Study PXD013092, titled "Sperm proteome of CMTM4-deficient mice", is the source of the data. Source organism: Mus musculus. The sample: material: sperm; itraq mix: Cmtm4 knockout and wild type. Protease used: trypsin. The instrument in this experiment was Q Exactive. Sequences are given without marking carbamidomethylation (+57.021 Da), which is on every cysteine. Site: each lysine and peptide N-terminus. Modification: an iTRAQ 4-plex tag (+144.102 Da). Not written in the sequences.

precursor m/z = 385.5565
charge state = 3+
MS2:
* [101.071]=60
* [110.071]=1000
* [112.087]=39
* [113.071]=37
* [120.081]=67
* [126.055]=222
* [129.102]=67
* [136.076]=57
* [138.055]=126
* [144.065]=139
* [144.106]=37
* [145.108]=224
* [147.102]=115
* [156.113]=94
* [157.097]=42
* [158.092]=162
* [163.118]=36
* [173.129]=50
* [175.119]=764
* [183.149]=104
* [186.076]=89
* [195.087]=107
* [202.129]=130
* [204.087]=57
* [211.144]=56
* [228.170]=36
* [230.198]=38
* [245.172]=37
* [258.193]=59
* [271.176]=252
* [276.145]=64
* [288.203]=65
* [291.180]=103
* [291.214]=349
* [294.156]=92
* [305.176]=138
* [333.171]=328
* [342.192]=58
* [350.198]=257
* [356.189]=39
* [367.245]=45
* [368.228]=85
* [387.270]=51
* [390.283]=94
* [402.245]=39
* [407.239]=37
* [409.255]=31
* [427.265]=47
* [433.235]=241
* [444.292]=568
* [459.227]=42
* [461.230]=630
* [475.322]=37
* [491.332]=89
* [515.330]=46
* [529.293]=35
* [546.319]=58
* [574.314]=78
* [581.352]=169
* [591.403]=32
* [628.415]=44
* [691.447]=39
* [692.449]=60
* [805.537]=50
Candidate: GMQLHGVLR
P(correct): 99%
Alternatives: none
Modifications: only the fixed ones; Calculated monoisotopic mass: 1153.6512 Da; Precursor error: -3.0 ppm; Matched intensity: 65%; Source protein: Extended synaptotagmin-1 (Esyt1, Q3U7R1); Taxon: Mus musculus; Observed mass: 1153.648 Da; Order not shown by the fragments: none
Peaks accounted for: {"175.119": "y1", "288.203": "y2", "387.270": "y3", "444.292": "y4", "581.352": "y5", "291.180": "y5²⁺", "202.129": "b1", "333.171": "b2", "461.230": "b3", "574.314": "b4", "356.189": "b5²⁺", "158.092": "y1-NH3", "271.176": "y2-NH3", "427.265": "y4-NH3", "305.176": "a2", "433.235": "a3", "546.319": "a4", "129.102": "internal GV-CO", "157.097": "internal GV", "195.087": "internal HG", "294.156": "internal HGV", "407.239": "internal LHGV", "101.071": "immonium Q", "110.071": "immonium H", "112.087": "immonium R-NH3", "145.108": "tag ion"}